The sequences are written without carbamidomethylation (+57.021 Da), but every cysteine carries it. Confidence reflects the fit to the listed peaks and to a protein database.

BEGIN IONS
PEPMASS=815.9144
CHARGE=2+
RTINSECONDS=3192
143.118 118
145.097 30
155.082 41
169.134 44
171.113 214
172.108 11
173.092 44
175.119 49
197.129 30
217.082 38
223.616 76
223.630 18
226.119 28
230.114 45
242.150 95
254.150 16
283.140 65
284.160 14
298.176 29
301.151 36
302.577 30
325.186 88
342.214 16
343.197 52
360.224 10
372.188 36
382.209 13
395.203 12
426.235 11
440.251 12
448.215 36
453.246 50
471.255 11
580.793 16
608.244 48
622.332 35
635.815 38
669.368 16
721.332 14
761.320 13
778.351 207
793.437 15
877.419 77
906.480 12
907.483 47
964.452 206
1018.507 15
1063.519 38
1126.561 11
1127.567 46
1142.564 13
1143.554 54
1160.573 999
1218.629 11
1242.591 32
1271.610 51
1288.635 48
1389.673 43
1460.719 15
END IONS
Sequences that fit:
1) AVATQPVSVGICGSER (99%)
Mods: only the fixed ones
Molecular formula: C67H115N21O24S
Calculated monoisotopic mass: 1629.8145 Da
Precursor error: -0.1 ppm
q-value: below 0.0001
Neutral mass: 1629.814 Da
Fragment ions: a2 143.118, int. AT-CO 145.097, int. AT-H2O 155.082, int. PV-CO 169.134, b2 171.113, int. AT 173.092, y1 175.119, int. PV 197.129, int. QP 226.119, int. TQ 230.114, b3 242.150, int. ATQ-H2O 283.140, int. PVS 284.160, int. ATQ 301.151, b4-H2O 325.186, b4 343.197, int. TQPV 426.235, int. PVSVG 440.251, y4 448.215, b5-H2O 453.246, b5 471.255, y11^2+ 580.793, y5 608.244, y12-H2O^2+ 635.815, y6 721.332, y7-NH3 761.320, y7 778.351, y8 877.419, y9 964.452, y10 1063.519, y11-H2O 1142.564, y11-NH3 1143.554, y11 1160.573, y12-NH3 1271.610, y12 1288.635, y13 1389.673, y14 1460.719
Further peaks fit a co-eluting peptide: TDATDGYNAVQVGYR (2+, m/z 815.38): b2 217.082, y3 395.203, y5 622.332, y8 906.480, y10 1126.561

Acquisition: Sample: Cajanus cajan. Sample conditions: material: leaf. Proteins were digested with trypsin. The instrument was Q Exactive HF.